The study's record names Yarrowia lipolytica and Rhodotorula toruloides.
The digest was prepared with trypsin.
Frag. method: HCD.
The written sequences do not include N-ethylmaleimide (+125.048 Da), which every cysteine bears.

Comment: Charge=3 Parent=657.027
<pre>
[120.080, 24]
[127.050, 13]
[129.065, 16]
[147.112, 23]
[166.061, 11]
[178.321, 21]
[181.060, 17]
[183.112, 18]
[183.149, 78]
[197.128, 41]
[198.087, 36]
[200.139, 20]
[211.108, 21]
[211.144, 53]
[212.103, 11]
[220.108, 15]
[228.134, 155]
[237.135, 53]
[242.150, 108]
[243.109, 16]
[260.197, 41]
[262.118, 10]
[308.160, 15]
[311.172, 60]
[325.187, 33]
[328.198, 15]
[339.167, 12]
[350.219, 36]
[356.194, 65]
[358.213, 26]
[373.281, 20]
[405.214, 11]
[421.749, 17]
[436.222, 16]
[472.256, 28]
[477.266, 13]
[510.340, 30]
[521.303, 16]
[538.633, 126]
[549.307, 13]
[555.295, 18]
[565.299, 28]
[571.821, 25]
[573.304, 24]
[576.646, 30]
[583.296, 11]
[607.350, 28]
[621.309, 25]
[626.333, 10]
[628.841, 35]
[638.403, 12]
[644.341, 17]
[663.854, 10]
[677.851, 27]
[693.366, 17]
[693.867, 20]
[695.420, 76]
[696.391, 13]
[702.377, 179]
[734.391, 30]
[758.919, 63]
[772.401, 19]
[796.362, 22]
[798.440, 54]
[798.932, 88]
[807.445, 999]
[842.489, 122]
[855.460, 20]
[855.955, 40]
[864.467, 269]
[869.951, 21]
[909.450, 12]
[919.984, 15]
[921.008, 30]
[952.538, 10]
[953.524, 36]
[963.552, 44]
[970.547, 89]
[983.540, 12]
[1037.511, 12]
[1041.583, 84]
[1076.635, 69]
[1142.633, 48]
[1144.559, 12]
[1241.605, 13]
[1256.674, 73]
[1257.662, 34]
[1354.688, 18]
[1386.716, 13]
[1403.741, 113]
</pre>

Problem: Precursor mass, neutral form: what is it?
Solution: It comes to 1968.059 Da, via (m/z − 1.00728) × 3.

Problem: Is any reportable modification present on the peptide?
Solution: No modifications to list.

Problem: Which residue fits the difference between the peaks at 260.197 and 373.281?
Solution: With a residue mass of 113.084, leucine or isoleucine (L/I) matches the gap of 113.084.

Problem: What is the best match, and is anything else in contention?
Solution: GALNPIFNTAQFGQHILK
Est. probability: 99%

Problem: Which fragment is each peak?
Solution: immonium F 120.080, b2 129.065, y1 147.112, int(PI-CO) 183.149, int(LN-CO) 200.139, int(PI) 211.144, int(NP) 212.103, int(LN) 228.134, b3 242.150, y2 260.197, int(FN) 262.118, int(LNP) 325.187, a4 328.198, b4-NH3 339.167, b4 356.194, int(PIF) 358.213, y3 373.281, y7++ 421.749, b5-NH3 436.222, int(NPIF) 472.256, y8-NH3++ 477.266, y4 510.340, b6-NH3 549.307, y10++ 571.821, int(PIFNT) 573.304, y15+++ 576.646, y11++ 628.841, y5 638.403, int(PIFNTA) 644.341, y12-H2O++ 693.366, y12-NH3++ 693.867, y6 695.420, y12++ 702.377, y13++ 758.919, y14-H2O++ 798.440, y14-NH3++ 798.932, y14++ 807.445, y7 842.489, y15-H2O++ 855.460, y15-NH3++ 855.955, y15++ 864.467, y16++ 921.008, y8-NH3 953.524, y8 970.547, y9 1041.583, y10 1142.633, y11 1256.674, y12-NH3 1386.716, y12 1403.741